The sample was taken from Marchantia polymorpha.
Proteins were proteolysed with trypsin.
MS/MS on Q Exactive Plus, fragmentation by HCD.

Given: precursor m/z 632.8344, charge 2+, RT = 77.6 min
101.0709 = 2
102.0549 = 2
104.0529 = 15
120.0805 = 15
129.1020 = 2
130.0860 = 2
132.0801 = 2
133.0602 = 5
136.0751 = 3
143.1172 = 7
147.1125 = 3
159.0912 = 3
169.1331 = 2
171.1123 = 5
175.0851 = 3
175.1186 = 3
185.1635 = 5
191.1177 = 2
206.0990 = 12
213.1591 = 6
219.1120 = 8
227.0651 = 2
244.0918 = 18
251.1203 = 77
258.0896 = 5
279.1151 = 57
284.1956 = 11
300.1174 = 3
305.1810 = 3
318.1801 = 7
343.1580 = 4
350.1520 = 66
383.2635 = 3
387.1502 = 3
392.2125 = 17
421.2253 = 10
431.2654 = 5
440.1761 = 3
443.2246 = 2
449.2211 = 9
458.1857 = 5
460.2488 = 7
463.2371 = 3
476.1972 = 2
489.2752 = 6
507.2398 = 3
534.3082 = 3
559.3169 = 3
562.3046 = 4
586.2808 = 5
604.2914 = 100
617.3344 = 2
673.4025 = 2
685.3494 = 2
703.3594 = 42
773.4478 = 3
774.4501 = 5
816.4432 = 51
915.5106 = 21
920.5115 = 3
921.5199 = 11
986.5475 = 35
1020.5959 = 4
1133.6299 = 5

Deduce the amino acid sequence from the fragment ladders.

The neutral mass calculated from the precursor m/z 632.8344 and charge 2+ is 1263.654 Da.

y-ion ladder, read starting at the C-terminus, from H2O plus a proton (19.018):
y1 147.1125: +128.0947 = K
y3 305.1810: +158.0685 = possibly A + S, or G + T (order not shown)
y4 392.2125: +87.0315 = S
y5 507.2398: +115.0273 = D
y6 604.2914: +97.0516 = P
y7 703.3594: +99.0680 = V
y8 816.4432: +113.0838 = L/I
y9 915.5106: +99.0674 = V
y10 986.5475: +71.0369 = A
The last y ion falls 278.11 short of MH+, which corresponds to possibly F + M (order not shown)

Reading the b ions from the N-terminus, with a proton (1.007) as the start:
b2 279.1151: +278.1078 = possibly D + Y, or F + M (order not shown)
b3 350.1520: +71.0369 = A
b4 449.2211: +99.0691 = V
b5 562.3046: +113.0835 = L/I

Combined: [278.1078 Da]AVLVPDS[158.0685 Da]K. These steps give only the mass of each gap. L is written for L/I.

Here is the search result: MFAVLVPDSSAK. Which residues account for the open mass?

278.1078 = MF (calculated 278.109)
158.0685 = SA (calculated 158.069)
The peptide's calculated mass is 1263.653 Da.

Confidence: 99%
Ion assignments: imm. M at 104.0529 | imm. F at 120.0805 | y1-H2O at 129.1020 | y1-NH3 at 130.0860 | AV-CO internal at 143.1172 | y1 at 147.1125 | AV internal at 171.1123 | VL-CO internal at 185.1635 | FA-CO internal at 191.1177 | VL internal at 213.1591 | FA internal at 219.1120 | a2 at 251.1203 | b2 at 279.1151 | AVL internal at 284.1956 | PDS internal at 300.1174 | y3 at 305.1810 | FAV internal at 318.1801 | b3 at 350.1520 | AVLV internal at 383.2635 | PDSS internal at 387.1502 | y4 at 392.2125 | a4 at 421.2253 | FAVL internal at 431.2654 | b4 at 449.2211 | PDSSA internal at 458.1857 | y5 at 507.2398 | a5 at 534.3082 | b5 at 562.3046 | y6-H2O at 586.2808 | y6 at 604.2914 | y7-H2O at 685.3494 | y7 at 703.3594 | y8 at 816.4432 | y9 at 915.5106 | y10 at 986.5475